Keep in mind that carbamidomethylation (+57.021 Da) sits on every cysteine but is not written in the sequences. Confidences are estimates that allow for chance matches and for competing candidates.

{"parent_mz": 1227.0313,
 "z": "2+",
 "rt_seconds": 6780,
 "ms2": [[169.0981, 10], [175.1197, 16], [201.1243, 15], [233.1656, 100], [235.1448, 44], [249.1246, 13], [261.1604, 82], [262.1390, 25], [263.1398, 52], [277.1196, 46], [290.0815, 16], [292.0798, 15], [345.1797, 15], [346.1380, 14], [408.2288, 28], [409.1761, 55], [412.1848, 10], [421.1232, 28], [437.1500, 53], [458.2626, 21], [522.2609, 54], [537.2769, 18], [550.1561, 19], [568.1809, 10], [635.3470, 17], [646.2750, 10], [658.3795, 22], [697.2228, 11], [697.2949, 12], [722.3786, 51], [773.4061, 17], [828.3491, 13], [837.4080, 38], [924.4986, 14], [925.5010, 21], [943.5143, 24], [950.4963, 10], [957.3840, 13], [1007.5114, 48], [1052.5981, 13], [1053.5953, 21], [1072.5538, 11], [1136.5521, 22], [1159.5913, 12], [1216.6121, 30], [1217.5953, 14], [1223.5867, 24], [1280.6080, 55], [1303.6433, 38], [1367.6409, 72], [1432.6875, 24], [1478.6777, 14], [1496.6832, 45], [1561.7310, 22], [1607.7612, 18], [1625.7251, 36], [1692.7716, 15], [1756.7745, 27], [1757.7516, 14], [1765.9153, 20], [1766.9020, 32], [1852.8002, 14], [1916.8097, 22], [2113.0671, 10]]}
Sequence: FIFECMEESGSEGLDSLLM[+15.9949]DK (0.99)
PTMs: oxidation on M19 | Calculated mass: 2452.0484 Da | Error: -0.2 ppm | Explained intensity: 78% | Bonds covered: 18 of 20 | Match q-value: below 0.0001 | Protein: Peptidase M20 dimerisation domain-containing protein (A0A8R2APB7) | Protein positions: 209-229
Fragment assignments: {"201.1243": "internal-SL", "233.1656": "a2", "249.1246": "internal-FE-CO", "261.1604": "b2", "262.1390": "y2", "277.1196": "internal-FE", "290.0815": "internal-EC", "292.0798": "internal-CM", "345.1797": "y3-CH4SO", "408.2288": "b3", "409.1761": "y3", "421.1232": "internal-ECM", "437.1500": "internal-FEC", "458.2626": "y4-CH4SO", "522.2609": "y4", "537.2769": "b4", "635.3470": "y5", "658.3795": "y6-CH4SO", "697.2949": "b5", "722.3786": "y6", "773.4061": "y7-CH4SO", "828.3491": "b6", "837.4080": "y7", "943.5143": "y9-CH4SO", "950.4963": "y8", "957.3840": "b7", "1007.5114": "y9", "1072.5538": "y10-CH4SO", "1136.5521": "y10", "1159.5913": "y11-CH4SO", "1216.6121": "y12-CH4SO", "1223.5867": "y11", "1280.6080": "y12", "1303.6433": "y13-CH4SO", "1367.6409": "y13", "1432.6875": "y14-CH4SO", "1478.6777": "y14-H2O", "1496.6832": "y14", "1561.7310": "y15-CH4SO", "1625.7251": "y15", "1692.7716": "y16-CH4SO", "1756.7745": "y16", "1852.8002": "y17-CH4SO", "1916.8097": "y17"}

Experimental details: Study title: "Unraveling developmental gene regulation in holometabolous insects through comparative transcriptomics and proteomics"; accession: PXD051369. Organism(s): Bombyx mori. Conditions of this sample: material: whole animal; time: pupa, day 3 post-pupation; stage: pupa. Enzyme: trypsin. Acquired on Orbitrap Exploris 480 with HCD.